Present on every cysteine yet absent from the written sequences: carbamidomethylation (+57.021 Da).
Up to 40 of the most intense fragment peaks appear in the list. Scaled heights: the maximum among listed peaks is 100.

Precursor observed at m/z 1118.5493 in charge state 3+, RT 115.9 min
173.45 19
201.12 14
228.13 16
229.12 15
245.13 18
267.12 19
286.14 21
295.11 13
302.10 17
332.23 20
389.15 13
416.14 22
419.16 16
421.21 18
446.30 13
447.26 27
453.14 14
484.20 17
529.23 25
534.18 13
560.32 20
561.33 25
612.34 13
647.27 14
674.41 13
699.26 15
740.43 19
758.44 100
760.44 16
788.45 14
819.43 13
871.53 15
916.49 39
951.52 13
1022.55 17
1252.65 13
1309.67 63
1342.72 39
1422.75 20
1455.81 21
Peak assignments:
332.23  y3
447.26  y4
758.44  y7
871.53  y8
1342.72  y13
1455.81  y14
302.10  b3
416.14  b4
529.23  b5
740.43  y7-H2O
228.13  internal LGG
286.14  internal GEV
389.15  internal CEV
453.14  internal YCE
612.34  internal PTLN[+0.9840]GK
Best match: DGENLYCEVPISYSTAVLGGEVEIPTLN[+0.9840]GKK
ID confidence: probable, 90%
PTMs: deamidation on N28
Molecular formula: C147H233N35O52S
Precursor mass error: -3.7 ppm
Share of listed intensity explained: 45%
Source protein: Chaperone protein DnaJ (dnaJ, Q8RH03)
Residues: 279-309
Organism: Fusobacterium nucleatum
Neutral mass: 3352.626 Da

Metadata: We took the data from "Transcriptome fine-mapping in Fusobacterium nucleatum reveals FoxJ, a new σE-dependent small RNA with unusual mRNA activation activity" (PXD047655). In terms of species, the sample is from Fusobacterium nucleatum subsp. nucleatum ATCC 23726. Sample details: strain: ATCC 23726; material: cells; genome: NZ_CP028109.1. Enzyme used for proteolysis: trypsin. Spectra from Orbitrap Fusion, fragmentation method HCD.